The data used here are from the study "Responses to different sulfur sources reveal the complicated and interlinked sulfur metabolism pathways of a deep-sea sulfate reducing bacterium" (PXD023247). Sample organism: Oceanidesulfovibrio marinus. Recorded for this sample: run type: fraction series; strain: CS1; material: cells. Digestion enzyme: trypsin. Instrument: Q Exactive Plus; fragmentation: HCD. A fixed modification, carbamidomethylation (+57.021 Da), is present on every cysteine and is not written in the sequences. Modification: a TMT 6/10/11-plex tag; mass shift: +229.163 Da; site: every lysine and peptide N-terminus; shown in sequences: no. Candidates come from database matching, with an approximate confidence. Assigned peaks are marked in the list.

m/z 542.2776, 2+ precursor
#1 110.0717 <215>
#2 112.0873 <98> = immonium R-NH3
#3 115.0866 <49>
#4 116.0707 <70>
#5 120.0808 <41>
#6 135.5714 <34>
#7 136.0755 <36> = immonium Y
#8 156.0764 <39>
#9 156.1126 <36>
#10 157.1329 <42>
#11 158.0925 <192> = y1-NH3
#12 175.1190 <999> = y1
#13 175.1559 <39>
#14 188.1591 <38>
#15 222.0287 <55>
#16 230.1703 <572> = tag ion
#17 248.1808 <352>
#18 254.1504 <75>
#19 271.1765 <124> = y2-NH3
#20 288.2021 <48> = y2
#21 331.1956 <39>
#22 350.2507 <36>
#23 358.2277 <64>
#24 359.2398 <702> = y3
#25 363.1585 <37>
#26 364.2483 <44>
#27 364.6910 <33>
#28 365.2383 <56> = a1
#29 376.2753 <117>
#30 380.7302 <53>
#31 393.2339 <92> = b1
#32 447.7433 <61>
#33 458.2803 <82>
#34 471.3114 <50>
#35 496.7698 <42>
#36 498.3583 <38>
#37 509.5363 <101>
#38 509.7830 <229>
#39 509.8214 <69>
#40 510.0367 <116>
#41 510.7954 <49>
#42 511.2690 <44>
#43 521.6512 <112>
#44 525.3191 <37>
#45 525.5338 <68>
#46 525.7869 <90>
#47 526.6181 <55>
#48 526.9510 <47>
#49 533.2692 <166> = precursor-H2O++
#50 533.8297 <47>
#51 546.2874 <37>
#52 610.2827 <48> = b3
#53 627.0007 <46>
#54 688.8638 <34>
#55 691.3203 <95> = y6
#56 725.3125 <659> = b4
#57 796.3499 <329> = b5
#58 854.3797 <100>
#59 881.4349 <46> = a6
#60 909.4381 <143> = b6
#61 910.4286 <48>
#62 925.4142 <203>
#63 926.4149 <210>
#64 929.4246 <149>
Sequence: YGCDALR
Chance of being right: 95%
Monoisotopic mass: 1082.5382 Da
Precursor mass error: +2.3 ppm
Cleavages seen: 5 of 6
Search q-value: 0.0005
Protein's organism: Oceanidesulfovibrio marinus
Observed mass: 1082.541 Da
Stretches of unproven order: G2-C3